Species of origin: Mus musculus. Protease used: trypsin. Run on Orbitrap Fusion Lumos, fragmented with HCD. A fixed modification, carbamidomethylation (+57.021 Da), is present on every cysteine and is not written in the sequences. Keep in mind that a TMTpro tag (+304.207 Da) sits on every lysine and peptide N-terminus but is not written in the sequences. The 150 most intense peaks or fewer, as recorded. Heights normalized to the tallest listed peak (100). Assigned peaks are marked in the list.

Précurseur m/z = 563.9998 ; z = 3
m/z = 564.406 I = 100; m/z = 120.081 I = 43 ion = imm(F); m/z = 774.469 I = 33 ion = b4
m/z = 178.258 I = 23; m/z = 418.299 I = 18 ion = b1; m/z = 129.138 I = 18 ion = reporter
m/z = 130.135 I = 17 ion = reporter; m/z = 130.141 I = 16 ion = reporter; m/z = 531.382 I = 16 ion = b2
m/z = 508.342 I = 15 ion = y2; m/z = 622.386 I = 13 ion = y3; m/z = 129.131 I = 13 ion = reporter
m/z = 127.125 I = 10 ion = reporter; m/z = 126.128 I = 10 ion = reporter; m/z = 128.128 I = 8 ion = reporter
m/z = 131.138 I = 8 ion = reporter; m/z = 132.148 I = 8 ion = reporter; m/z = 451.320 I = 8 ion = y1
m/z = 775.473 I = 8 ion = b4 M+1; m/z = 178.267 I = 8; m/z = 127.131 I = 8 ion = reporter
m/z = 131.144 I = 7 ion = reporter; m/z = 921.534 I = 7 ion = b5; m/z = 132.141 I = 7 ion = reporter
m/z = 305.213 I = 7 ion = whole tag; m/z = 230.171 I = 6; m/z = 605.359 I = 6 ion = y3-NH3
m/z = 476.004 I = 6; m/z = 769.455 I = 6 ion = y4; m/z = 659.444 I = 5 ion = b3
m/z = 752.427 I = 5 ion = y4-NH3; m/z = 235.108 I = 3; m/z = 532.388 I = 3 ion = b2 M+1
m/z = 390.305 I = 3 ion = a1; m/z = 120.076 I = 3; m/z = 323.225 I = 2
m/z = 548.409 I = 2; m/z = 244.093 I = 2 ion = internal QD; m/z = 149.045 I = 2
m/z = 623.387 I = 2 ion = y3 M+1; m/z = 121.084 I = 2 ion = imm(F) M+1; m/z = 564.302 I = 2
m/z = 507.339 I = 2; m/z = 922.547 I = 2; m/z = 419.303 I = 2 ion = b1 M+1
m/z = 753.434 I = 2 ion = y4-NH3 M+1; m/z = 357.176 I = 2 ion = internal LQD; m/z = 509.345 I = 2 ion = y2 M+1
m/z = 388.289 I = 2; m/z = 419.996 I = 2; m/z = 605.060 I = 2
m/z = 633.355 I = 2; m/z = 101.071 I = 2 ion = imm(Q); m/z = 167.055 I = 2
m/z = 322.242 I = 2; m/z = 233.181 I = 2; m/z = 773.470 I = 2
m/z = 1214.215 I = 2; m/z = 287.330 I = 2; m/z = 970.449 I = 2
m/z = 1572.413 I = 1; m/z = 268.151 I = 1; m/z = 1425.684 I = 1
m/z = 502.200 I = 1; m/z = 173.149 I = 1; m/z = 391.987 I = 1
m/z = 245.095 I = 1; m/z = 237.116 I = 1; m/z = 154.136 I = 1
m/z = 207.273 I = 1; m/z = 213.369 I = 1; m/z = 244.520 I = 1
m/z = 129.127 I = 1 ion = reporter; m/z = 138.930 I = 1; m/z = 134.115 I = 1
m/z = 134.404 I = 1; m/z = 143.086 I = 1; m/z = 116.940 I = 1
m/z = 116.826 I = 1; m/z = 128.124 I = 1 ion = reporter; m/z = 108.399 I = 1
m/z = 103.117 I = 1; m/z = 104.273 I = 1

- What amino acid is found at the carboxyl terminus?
  Lysine [K].

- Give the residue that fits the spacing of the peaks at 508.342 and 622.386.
  The residue matching the gap of 114.044 is asparagine (N), residue mass 114.043.

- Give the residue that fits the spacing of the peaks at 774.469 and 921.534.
  That is a gap of 147.065, so it matches phenylalanine (F) (residue mass 147.068).

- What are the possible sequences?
  LLQDFFNGK, probability 0.99

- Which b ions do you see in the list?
  b1, b2, b3, b4 and b5.

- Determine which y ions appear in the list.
  y1, y2, y3 and y4.

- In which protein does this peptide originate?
  Heat shock cognate 71 kDa protein (Hspa8, P63017), residues 349 to 357 (not unique: other genes encoding it, 2).

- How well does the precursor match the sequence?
  Taking 563.9988 as the calculated m/z, the error equals +1.7 ppm.